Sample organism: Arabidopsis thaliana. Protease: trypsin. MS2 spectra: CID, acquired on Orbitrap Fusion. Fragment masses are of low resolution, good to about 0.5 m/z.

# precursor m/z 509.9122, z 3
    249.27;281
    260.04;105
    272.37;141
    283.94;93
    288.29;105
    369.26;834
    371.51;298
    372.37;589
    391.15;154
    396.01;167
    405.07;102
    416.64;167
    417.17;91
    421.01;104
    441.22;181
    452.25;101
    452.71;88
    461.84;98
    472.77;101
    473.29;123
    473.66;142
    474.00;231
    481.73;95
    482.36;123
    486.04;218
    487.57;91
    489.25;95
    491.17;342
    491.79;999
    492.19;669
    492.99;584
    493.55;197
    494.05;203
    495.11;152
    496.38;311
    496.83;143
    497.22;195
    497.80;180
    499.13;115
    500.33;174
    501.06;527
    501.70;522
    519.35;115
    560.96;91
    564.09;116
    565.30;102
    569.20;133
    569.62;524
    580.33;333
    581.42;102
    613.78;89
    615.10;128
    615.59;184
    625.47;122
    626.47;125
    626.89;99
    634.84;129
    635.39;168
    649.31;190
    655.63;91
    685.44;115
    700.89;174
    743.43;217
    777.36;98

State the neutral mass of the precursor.
From (m/z − 1.00728) × 3 we get 1526.715 Da.

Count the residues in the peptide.
It contains 13 residues.

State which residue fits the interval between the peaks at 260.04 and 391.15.
The difference is 131.11, which corresponds to methionine (M), residue mass 131.04.

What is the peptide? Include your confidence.
GAMMQQQQQQPPR - very strong, 99%

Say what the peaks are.
369.26 [y3], 569.62 [y9^2], 580.33 [b10^2], 441.22 [y7^2], 391.15 [b4], 634.84 [y10^2], 625.47 [y5], 519.35 [b5], 260.04 [b3], 452.25 [b8^2]